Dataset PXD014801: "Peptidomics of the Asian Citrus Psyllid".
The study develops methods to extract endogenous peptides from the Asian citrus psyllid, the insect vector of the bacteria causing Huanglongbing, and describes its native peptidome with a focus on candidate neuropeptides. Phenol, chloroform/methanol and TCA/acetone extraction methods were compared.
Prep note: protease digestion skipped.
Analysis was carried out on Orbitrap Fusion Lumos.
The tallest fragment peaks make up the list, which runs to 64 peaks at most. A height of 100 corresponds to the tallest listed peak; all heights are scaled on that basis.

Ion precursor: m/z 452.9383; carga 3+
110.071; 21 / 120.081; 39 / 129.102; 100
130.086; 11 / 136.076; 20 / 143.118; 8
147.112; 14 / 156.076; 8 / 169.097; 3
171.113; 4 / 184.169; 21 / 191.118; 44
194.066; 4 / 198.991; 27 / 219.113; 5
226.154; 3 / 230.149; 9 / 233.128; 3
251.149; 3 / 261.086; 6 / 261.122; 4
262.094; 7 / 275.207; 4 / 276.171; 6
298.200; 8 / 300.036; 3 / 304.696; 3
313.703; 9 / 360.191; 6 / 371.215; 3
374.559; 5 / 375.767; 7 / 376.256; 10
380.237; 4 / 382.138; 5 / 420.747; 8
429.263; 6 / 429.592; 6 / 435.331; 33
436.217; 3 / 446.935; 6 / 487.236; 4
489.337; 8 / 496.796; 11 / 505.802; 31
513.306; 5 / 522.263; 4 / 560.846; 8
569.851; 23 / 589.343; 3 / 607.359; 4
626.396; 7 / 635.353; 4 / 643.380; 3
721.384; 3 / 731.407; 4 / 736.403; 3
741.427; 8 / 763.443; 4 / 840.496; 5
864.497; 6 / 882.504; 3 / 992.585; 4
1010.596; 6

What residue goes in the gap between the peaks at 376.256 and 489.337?
Subtraction gives 113.081, which matches the residue mass of leucine or isoleucine (L/I) (113.084).

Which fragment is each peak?
| m/z | ion |
|---|---|
| 147.112 | y1 +K |
| 275.207 | y2 +K |
| 376.256 | y3 +T |
| 489.337 | y4 +L |
| 626.396 | y5 +H |
| 313.703 | y5^2+ |
| 741.427 | y6 +D |
| 371.215 | y6^2+ |
| 840.496 | y7 +V |
| 420.747 | y7^2+ |
| 1010.596 | y9 +GL |
| 505.802 | y9^2+ |
| 569.851 | y10^2+ +K |
| 380.237 | y10^3+ |
| 643.380 | y11^2+ +F |
| 219.113 | b2 +AF |
| 731.407 | b7 |
| 129.102 | y1-H2O |
| 130.086 | y1-NH3 |
| 304.696 | y5-H2O^2+ |
| 992.585 | y9-H2O |
| 496.796 | y9-H2O^2+ |
| 560.846 | y10-H2O^2+ |
| 191.118 | a2 |
| 446.935 | parent-H2O^3+ |
| 143.118 | GL-CO internal |
| 171.113 | GL internal |
| 230.149 | TK internal |
| 251.149 | HL internal |
| 276.171 | FK internal |
| 110.071 | Imm-H |
| 120.081 | Imm-F |

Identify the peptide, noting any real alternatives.
AFKGLVDHLTKK, very strong